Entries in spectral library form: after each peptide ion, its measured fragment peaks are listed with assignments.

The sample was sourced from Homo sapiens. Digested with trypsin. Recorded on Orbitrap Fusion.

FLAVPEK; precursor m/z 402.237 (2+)
101.071;2%
101.168;1%
114.091;1%
120.080;67% imm. F
129.102;5% y1-H2O+
130.060;1%
130.086;4% y1-NH3+
136.075;6%
137.385;2%
143.117;2% int(AV-CO)
147.112;11% y1+
149.026;3%
149.065;2%
171.113;1% int(AV)
173.443;10%
175.118;3%
185.128;3% int(LA)
186.180;1%
199.106;5% int(PE-CO)
209.265;1%
217.849;2%
227.102;15% int(PE)
233.164;52% a2+
243.555;2%
245.112;3%
247.106;3%
258.144;2% y2-H2O+
261.159;11% b2+
276.155;4% y2+
289.067;2%
289.162;2%
308.128;4%
332.196;3% b3+
337.189;3%
355.198;4% y3-H2O+
373.208;100% y3+
384.238;2%
393.166;2%
472.277;8% y4+
512.218;3%
543.314;25% y5+
602.371;2%
656.396;7% y6+
699.561;2%
700.428;2%
Assignment confidence: 0.99

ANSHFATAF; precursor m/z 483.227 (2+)
110.071;5% imm. H
120.080;68% imm. F
129.102;2%
145.096;4% int(AT-CO)
147.112;2%
155.082;2% int(AT-H2O)
159.091;2%
166.086;100% y1+
173.091;6% int(AT)
173.444;5%
186.086;3% b2+
191.117;3%
199.180;4%
211.010;6%
213.005;5%
225.098;3% int(SH)
237.123;18% y2+
242.150;2%
253.104;3%
285.135;4% int(HF)
310.150;2%
327.656;2%
339.142;2% int(NSH)
342.664;2%
347.652;4%
356.166;4% b7-H2O++
369.175;3%
372.169;2% int(SHF)
377.683;3%
382.185;5% a4+
392.168;3% b4-H2O+
410.180;10% b4+
439.207;2%
453.227;2%
479.543;2%
486.209;3% int(NSHF)
512.235;2%
526.243;3%
529.253;7% a5+
540.233;3%
557.249;17% b5+
564.250;2%
582.272;2%
583.258;4%
597.284;2%
600.291;4% a6+
610.268;2% b6-H2O+
611.263;3% b6-NH3+
628.287;14% b6+
640.287;5%
652.346;2%
654.305;2%
658.294;2%
668.302;2%
685.308;3%
694.300;3%
701.332;3%
711.326;26% b7-H2O+
729.337;14% b7+
754.368;3%
765.344;2%
772.377;3% a8+
782.363;15% b8-H2O+
800.373;8% b8+
Assignment confidence: 0.99

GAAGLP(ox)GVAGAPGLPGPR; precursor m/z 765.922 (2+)
136.075;1%
143.117;1%
146.092;1%
155.081;2% int(PG)
169.132;2%
171.076;3% int(P(ox)G)
173.419;9%
185.165;2%
186.086;1%
188.101;1%
197.128;5%
200.103;2% b3+
212.101;1%
228.133;1% int(GVA)
229.128;3% a4+
242.149;2% int(AGL)
247.109;1%
254.150;2%
257.124;16% b4+
268.165;8% int(PGL)
270.143;6% int(P(ox)GV)
271.174;2%
299.136;2%
299.171;6% int(VAGA)
313.188;1% int(AAGL)
324.203;2%
325.186;7% int(GLPG)
341.181;6% int(GLP(ox)G)
342.213;31% a5+
352.198;2% b5-H2O+
370.207;15% b5+
398.246;2%
409.221;2% y4-NH3+
426.245;8% y4+
441.245;4%
455.257;1%
469.239;9% int(P(ox)GVAGA)
479.861;1%
480.034;1%
526.263;1%
540.277;2% b7+
581.320;36% y13++
597.301;2%
611.346;4% a8+
637.869;2% y14++
639.341;5% b8+
682.387;3% a9+
693.402;29% y7+
709.398;2%
710.384;2% b9+
736.404;2%
756.909;2% parent-H2O++
780.445;1%
810.416;1%
821.459;25% y9+
838.439;2% b11+
892.495;29% y10+
908.487;2%
924.483;2%
952.420;1%
991.559;5% y11+
1048.586;5% y12+
1105.584;2% b14+
1161.630;100% y13+
Assignment confidence: 0.90